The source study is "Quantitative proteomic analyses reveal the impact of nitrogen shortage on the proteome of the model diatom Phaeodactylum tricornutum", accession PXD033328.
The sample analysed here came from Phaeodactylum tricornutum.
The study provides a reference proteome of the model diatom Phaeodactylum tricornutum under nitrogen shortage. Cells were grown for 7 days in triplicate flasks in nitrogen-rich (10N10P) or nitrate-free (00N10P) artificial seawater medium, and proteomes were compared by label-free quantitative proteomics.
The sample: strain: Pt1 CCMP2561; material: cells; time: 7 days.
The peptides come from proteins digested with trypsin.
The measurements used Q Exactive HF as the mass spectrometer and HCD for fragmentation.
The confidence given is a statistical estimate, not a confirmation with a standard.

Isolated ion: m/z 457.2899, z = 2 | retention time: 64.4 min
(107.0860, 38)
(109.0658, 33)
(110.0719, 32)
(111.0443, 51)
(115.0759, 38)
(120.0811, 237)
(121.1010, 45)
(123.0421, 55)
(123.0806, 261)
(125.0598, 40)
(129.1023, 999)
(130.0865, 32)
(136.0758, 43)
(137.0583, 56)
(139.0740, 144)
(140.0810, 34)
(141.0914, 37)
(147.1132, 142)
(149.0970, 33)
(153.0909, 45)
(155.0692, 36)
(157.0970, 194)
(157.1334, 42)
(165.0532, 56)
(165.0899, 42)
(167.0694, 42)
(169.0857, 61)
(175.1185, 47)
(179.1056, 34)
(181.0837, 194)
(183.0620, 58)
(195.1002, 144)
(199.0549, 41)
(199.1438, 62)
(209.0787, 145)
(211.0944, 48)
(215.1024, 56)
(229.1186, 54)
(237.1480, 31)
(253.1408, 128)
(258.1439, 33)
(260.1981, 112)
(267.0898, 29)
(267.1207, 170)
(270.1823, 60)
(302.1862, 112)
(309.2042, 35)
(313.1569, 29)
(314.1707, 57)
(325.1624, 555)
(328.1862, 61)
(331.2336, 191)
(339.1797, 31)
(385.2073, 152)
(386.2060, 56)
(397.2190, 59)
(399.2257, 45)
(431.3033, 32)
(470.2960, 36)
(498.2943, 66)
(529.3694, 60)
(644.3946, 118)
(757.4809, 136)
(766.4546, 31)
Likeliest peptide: GVLDVVAIK 99%
PTMs: none | Error: +0.9 ppm | Share of listed intensity explained: 37% | Bonds covered: 6 of 8 | Protein: 60 kDa chaperonin (PTTT1_LOCUS29181, A0A8J9X3L6) | Protein's organism: Phaeodactylum tricornutum | Observed mass: 912.565 Da
Matched peaks:
ion	m/z
y1	147.1132
y2	260.1981
y3	331.2336
y5	529.3694
y6	644.3946
y7	757.4809
b2	157.0970
b3	270.1823
b4	385.2073
y1-NH3	130.0865
a2	129.1023
int(DVV)	314.1707
int(VLD)	328.1862